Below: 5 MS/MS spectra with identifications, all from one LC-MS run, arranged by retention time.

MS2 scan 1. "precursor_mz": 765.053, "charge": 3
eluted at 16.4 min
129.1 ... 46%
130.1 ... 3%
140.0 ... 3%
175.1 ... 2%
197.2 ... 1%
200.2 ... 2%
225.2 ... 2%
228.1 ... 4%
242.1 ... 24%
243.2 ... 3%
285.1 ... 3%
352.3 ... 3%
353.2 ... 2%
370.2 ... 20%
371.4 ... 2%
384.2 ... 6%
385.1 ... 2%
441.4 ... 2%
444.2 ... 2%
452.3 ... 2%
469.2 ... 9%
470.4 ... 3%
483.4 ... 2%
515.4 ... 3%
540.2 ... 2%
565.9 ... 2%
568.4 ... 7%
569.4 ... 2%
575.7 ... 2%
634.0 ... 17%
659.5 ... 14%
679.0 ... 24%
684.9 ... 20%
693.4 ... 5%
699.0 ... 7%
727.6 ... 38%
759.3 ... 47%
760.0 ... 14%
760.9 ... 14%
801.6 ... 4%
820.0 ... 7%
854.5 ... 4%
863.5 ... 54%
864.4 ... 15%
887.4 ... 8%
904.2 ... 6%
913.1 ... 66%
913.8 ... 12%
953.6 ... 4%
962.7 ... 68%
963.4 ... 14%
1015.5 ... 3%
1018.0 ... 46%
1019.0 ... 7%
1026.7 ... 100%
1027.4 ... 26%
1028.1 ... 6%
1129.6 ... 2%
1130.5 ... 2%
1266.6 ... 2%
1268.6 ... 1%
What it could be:
- LKQVVSEQDHNKGHSTQMAR, firm, 99%
Mods: none
Bond coverage: 12 of 19
Protein match: Oxysterol-binding protein-related protein 6 (Osbpl6, Q8BXR9)
Matched peaks:
129.1 ... 46% <?>
130.1 ... 3% <?>
140.0 ... 3% <?>
175.1 ... 2% <y1+>
197.2 ... 1% <?>
200.2 ... 2% <?>
225.2 ... 2% <?>
228.1 ... 4% <y2-H2O+>
242.1 ... 24% <b2+>
243.2 ... 3% <?>
285.1 ... 3% <?>
352.3 ... 3% <b3-H2O+>
353.2 ... 2% <?>
370.2 ... 20% <b3+>
371.4 ... 2% <b3+ 13C>
384.2 ... 6% <?>
385.1 ... 2% <?>
441.4 ... 2% <?>
444.2 ... 2% <y8++>
452.3 ... 2% <?>
469.2 ... 9% <b4+>
470.4 ... 3% <b4+ 13C>
483.4 ... 2% <?>
515.4 ... 3% <?>
540.2 ... 2% <?>
565.9 ... 2% <?>
568.4 ... 7% <b5+>
569.4 ... 2% <b5+ 13C>
575.7 ... 2% <?>
634.0 ... 17% <y11++>
659.5 ... 14% <?>
679.0 ... 24% <y18-H2O+++ or y18-NH3+++>
684.9 ... 20% <y18+++>
693.4 ... 5% <y6+>
699.0 ... 7% <?>
727.6 ... 38% <y19+++>
759.3 ... 47% <prec-H2O+++>
760.0 ... 14% <?>
760.9 ... 14% <?>
801.6 ... 4% <?>
820.0 ... 7% <y14++>
854.5 ... 4% <y15-H2O++>
863.5 ... 54% <y15++>
864.4 ... 15% <?>
887.4 ... 8% <y8+>
904.2 ... 6% <?>
913.1 ... 66% <y16++>
913.8 ... 12% <?>
953.6 ... 4% <?>
962.7 ... 68% <y17++>
963.4 ... 14% <?>
1015.5 ... 3% <y9+>
1018.0 ... 46% <?>
1019.0 ... 7% <?>
1026.7 ... 100% <y18++>
1027.4 ... 26% <?>
1028.1 ... 6% <?>
1129.6 ... 2% <y10+>
1130.5 ... 2% <?>
1266.6 ... 2% <y11+>
1268.6 ... 1% <?>

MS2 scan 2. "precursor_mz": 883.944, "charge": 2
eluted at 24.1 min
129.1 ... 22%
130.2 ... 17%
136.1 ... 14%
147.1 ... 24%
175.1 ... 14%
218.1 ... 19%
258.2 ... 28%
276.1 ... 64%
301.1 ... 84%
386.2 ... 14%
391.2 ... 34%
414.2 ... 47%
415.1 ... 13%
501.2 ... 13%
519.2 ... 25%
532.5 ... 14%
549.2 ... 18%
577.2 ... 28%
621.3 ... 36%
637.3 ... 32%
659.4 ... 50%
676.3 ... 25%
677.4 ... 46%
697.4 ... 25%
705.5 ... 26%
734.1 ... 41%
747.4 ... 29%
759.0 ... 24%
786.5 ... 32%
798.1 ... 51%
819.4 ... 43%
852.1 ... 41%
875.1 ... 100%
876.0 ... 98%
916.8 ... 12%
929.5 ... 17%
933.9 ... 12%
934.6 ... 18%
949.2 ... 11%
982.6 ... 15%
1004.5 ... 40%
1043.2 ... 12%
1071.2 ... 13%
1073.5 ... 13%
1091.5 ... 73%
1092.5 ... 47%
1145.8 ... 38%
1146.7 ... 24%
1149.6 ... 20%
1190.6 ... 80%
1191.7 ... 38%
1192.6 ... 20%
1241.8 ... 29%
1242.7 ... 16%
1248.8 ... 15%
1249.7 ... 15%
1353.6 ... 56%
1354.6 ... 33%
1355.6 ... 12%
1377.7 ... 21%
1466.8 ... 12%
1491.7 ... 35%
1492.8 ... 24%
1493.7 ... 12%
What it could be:
- GDQLYVSEKEVKDEK, firm, 99%
Mods: none
Bond coverage: 12 of 14
Protein match: Pleckstrin homology domain-containing family O member 1 (Plekho1, Q9JIY0)
Matched peaks:
129.1 ... 22% <y1-H2O+>
130.2 ... 17% <?>
136.1 ... 14% <imm Y>
147.1 ... 24% <y1+>
175.1 ... 14% <?>
218.1 ... 19% <?>
258.2 ... 28% <y2-H2O+>
276.1 ... 64% <y2+>
301.1 ... 84% <b3+>
386.2 ... 14% <a4+>
391.2 ... 34% <y3+>
414.2 ... 47% <b4+>
415.1 ... 13% <b4+ 13C>
501.2 ... 13% <y4-H2O+>
519.2 ... 25% <y4+>
532.5 ... 14% <?>
549.2 ... 18% <a5+>
577.2 ... 28% <b5+>
621.3 ... 36% <?>
637.3 ... 32% <?>
659.4 ... 50% <?>
676.3 ... 25% <b6+>
677.4 ... 46% <y11++>
697.4 ... 25% <?>
705.5 ... 26% <?>
734.1 ... 41% <y12++>
747.4 ... 29% <y6+>
759.0 ... 24% <?>
786.5 ... 32% <?>
798.1 ... 51% <y13++>
819.4 ... 43% <?>
852.1 ... 41% <?>
875.1 ... 100% <prec-H2O++>
876.0 ... 98% <?>
916.8 ... 12% <?>
929.5 ... 17% <?>
933.9 ... 12% <?>
934.6 ... 18% <?>
949.2 ... 11% <?>
982.6 ... 15% <?>
1004.5 ... 40% <y8+>
1043.2 ... 12% <?>
1071.2 ... 13% <?>
1073.5 ... 13% <y9-H2O+>
1091.5 ... 73% <y9+>
1092.5 ... 47% <y9+ 13C>
1145.8 ... 38% <?>
1146.7 ... 24% <?>
1149.6 ... 20% <b10+>
1190.6 ... 80% <y10+>
1191.7 ... 38% <y10+ 13C>
1192.6 ... 20% <?>
1241.8 ... 29% <?>
1242.7 ... 16% <?>
1248.8 ... 15% <?>
1249.7 ... 15% <?>
1353.6 ... 56% <y11+>
1354.6 ... 33% <y11+ 13C>
1355.6 ... 12% <?>
1377.7 ... 21% <?>
1466.8 ... 12% <y12+>
1491.7 ... 35% <b13+>
1492.8 ... 24% <b13+ 13C>
1493.7 ... 12% <?>

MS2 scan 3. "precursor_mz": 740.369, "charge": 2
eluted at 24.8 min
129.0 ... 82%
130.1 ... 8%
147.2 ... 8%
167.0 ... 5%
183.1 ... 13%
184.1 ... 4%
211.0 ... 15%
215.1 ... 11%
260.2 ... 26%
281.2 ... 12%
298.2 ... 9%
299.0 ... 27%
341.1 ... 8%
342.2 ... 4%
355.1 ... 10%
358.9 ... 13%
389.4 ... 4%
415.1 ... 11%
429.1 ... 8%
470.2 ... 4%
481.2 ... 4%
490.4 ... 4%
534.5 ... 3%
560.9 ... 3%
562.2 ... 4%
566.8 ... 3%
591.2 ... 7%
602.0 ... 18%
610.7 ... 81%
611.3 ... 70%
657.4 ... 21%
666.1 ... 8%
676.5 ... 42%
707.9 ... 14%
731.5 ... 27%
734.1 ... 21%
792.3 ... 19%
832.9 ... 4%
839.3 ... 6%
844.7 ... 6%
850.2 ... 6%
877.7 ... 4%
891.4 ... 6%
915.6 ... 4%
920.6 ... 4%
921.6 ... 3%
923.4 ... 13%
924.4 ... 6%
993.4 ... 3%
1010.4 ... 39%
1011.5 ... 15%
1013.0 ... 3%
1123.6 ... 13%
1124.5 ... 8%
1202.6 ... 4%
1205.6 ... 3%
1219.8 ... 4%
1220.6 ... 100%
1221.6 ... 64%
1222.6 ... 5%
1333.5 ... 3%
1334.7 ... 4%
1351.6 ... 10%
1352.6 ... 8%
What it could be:
- KMPLSMSNTTGGQK, firm, 99%
Mods: none
Bond coverage: 11 of 13
Protein match: Ubiquitin carboxyl-terminal hydrolase 29 (Usp29, Q9ES63)
Matched peaks:
129.0 ... 82% <y1-H2O+>
130.1 ... 8% <?>
147.2 ... 8% <y1+>
167.0 ... 5% <?>
183.1 ... 13% <?>
184.1 ... 4% <?>
211.0 ... 15% <?>
215.1 ... 11% <?>
260.2 ... 26% <b2+>
281.2 ... 12% <?>
298.2 ... 9% <?>
299.0 ... 27% <?>
341.1 ... 8% <?>
342.2 ... 4% <?>
355.1 ... 10% <?>
358.9 ... 13% <?>
389.4 ... 4% <y4+>
415.1 ... 11% <?>
429.1 ... 8% <?>
470.2 ... 4% <b4+>
481.2 ... 4% <?>
490.4 ... 4% <y5+>
534.5 ... 3% <?>
560.9 ... 3% <?>
562.2 ... 4% <y11++>
566.8 ... 3% <?>
591.2 ... 7% <y6+>
602.0 ... 18% <y12-H2O++>
610.7 ... 81% <y12++>
611.3 ... 70% <?>
657.4 ... 21% <?>
666.1 ... 8% <?>
676.5 ... 42% <y13++>
707.9 ... 14% <?>
731.5 ... 27% <prec-H2O++>
734.1 ... 21% <?>
792.3 ... 19% <y8+>
832.9 ... 4% <?>
839.3 ... 6% <?>
844.7 ... 6% <?>
850.2 ... 6% <?>
877.7 ... 4% <?>
891.4 ... 6% <?>
915.6 ... 4% <?>
920.6 ... 4% <?>
921.6 ... 3% <?>
923.4 ... 13% <y9+>
924.4 ... 6% <y9+ 13C>
993.4 ... 3% <y10-NH3+>
1010.4 ... 39% <y10+>
1011.5 ... 15% <y10+ 13C>
1013.0 ... 3% <?>
1123.6 ... 13% <y11+>
1124.5 ... 8% <y11+ 13C>
1202.6 ... 4% <y12-H2O+>
1205.6 ... 3% <b12+>
1219.8 ... 4% <?>
1220.6 ... 100% <y12+>
1221.6 ... 64% <y12+ 13C>
1222.6 ... 5% <?>
1333.5 ... 3% <?>
1334.7 ... 4% <y13-NH3+>
1351.6 ... 10% <y13+>
1352.6 ... 8% <y13+ 13C>

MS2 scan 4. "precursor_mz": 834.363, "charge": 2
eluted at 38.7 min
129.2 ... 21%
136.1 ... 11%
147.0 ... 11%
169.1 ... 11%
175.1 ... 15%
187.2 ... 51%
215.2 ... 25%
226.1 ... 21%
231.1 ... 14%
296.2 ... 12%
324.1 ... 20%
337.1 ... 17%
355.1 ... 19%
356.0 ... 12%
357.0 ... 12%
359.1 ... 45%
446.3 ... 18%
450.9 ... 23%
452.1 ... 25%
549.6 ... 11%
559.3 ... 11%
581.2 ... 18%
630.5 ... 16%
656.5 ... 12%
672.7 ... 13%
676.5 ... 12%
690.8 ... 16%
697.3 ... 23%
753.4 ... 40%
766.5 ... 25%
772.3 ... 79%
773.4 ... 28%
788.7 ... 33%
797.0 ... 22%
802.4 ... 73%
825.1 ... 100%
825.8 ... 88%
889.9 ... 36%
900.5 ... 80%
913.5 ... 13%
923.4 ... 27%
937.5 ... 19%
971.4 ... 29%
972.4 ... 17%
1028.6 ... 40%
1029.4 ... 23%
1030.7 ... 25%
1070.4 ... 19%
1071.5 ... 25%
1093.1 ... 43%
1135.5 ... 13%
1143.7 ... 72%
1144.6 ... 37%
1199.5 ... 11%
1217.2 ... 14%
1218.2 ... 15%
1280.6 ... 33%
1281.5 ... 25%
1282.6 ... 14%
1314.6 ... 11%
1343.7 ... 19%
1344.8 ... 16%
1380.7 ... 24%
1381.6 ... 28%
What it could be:
- QPQDEFYDQASPDK, firm, 99%
Mods: none
Bond coverage: 8 of 13
Protein match: Protocadherin 9 (Pcdh9, F8VPK8)
Matched peaks:
129.2 ... 21% <y1-H2O+>
136.1 ... 11% <imm Y>
147.0 ... 11% <y1+>
169.1 ... 11% <?>
175.1 ... 15% <?>
187.2 ... 51% <?>
215.2 ... 25% <?>
226.1 ... 21% <b2+>
231.1 ... 14% <?>
296.2 ... 12% <?>
324.1 ... 20% <?>
337.1 ... 17% <b3-NH3+>
355.1 ... 19% <?>
356.0 ... 12% <?>
357.0 ... 12% <?>
359.1 ... 45% <y3+>
446.3 ... 18% <y4+>
450.9 ... 23% <?>
452.1 ... 25% <b4-NH3+>
549.6 ... 11% <?>
559.3 ... 11% <?>
581.2 ... 18% <b5-NH3+>
630.5 ... 16% <?>
656.5 ... 12% <?>
672.7 ... 13% <?>
676.5 ... 12% <?>
690.8 ... 16% <?>
697.3 ... 23% <?>
753.4 ... 40% <?>
766.5 ... 25% <?>
772.3 ... 79% <?>
773.4 ... 28% <?>
788.7 ... 33% <?>
797.0 ... 22% <?>
802.4 ... 73% <?>
825.1 ... 100% <prec-H2O++>
825.8 ... 88% <?>
889.9 ... 36% <?>
900.5 ... 80% <?>
913.5 ... 13% <?>
923.4 ... 27% <y8+>
937.5 ... 19% <?>
971.4 ... 29% <?>
972.4 ... 17% <?>
1028.6 ... 40% <?>
1029.4 ... 23% <?>
1030.7 ... 25% <?>
1070.4 ... 19% <y9+>
1071.5 ... 25% <?>
1093.1 ... 43% <?>
1135.5 ... 13% <?>
1143.7 ... 72% <?>
1144.6 ... 37% <?>
1199.5 ... 11% <y10+>
1217.2 ... 14% <?>
1218.2 ... 15% <?>
1280.6 ... 33% <?>
1281.5 ... 25% <?>
1282.6 ... 14% <?>
1314.6 ... 11% <y11+>
1343.7 ... 19% <?>
1344.8 ... 16% <?>
1380.7 ... 24% <?>
1381.6 ... 28% <?>

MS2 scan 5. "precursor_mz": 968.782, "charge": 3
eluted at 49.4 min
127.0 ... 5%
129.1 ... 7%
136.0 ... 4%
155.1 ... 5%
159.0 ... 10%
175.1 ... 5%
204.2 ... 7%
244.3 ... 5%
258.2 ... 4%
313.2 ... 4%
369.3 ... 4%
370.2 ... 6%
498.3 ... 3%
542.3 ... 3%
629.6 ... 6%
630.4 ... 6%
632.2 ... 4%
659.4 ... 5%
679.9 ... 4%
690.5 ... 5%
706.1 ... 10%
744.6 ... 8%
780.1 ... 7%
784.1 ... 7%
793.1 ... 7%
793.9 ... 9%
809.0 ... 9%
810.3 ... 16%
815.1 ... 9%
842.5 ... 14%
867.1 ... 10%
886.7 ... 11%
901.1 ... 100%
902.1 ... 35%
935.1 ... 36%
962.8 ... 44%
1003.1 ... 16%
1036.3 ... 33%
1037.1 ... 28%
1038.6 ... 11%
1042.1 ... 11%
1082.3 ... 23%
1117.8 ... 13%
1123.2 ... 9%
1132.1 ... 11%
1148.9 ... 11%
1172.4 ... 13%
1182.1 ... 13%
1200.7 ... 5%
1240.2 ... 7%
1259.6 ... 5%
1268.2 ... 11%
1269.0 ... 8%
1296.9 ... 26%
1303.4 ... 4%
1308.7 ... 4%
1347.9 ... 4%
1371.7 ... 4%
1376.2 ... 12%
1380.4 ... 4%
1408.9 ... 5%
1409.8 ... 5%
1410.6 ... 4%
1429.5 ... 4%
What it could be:
- GPGTGGDEASAAGGSPPQPPRLEYYESEK, good, 90%
Mods: none
Bond coverage: 10 of 28
Protein match: Insulin receptor substrate 2 (Irs2, P81122)
Matched peaks:
127.0 ... 5% <a2+>
129.1 ... 7% <y1-H2O+>
136.0 ... 4% <imm Y>
155.1 ... 5% <b2+>
159.0 ... 10% <?>
175.1 ... 5% <?>
204.2 ... 7% <?>
244.3 ... 5% <?>
258.2 ... 4% <y2-H2O+>
313.2 ... 4% <b4+>
369.3 ... 4% <?>
370.2 ... 6% <b5+>
498.3 ... 3% <?>
542.3 ... 3% <b7+>
629.6 ... 6% <?>
630.4 ... 6% <?>
632.2 ... 4% <?>
659.4 ... 5% <?>
679.9 ... 4% <?>
690.5 ... 5% <?>
706.1 ... 10% <y11++>
744.6 ... 8% <?>
780.1 ... 7% <?>
784.1 ... 7% <?>
793.1 ... 7% <?>
793.9 ... 9% <?>
809.0 ... 9% <?>
810.3 ... 16% <?>
815.1 ... 9% <?>
842.5 ... 14% <?>
867.1 ... 10% <y14++>
886.7 ... 11% <?>
901.1 ... 100% <?>
902.1 ... 35% <?>
935.1 ... 36% <?>
962.8 ... 44% <prec-H2O+++>
1003.1 ... 16% <y18++>
1036.3 ... 33% <?>
1037.1 ... 28% <?>
1038.6 ... 11% <y19++>
1042.1 ... 11% <?>
1082.3 ... 23% <y20++>
1117.8 ... 13% <y21++>
1123.2 ... 9% <?>
1132.1 ... 11% <?>
1148.9 ... 11% <?>
1172.4 ... 13% <b15+>
1182.1 ... 13% <y22++>
1200.7 ... 5% <?>
1240.2 ... 7% <?>
1259.6 ... 5% <?>
1268.2 ... 11% <y24++>
1269.0 ... 8% <?>
1296.9 ... 26% <y25++>
1303.4 ... 4% <?>
1308.7 ... 4% <?>
1347.9 ... 4% <?>
1371.7 ... 4% <?>
1376.2 ... 12% <?>
1380.4 ... 4% <?>
1408.9 ... 5% <?>
1409.8 ... 5% <?>
1410.6 ... 4% <?>
1429.5 ... 4% <?>

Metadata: Taxon: Mus musculus. Brain subcellular fractionation gave CHAPS-solubilised synaptic membranes; co-IP used anti-CTNND2 or IgG cross-linked to protein G magnetic beads; on-bead trypsin/LysC digestion; C18 StageTip desalting; LC-MS/MS on an Orbitrap Fusion. Digestion: trypsin. Mass spectrometer Orbitrap Fusion, fragmentation HCD. Fragment m/z values are accurate only to about 0.5.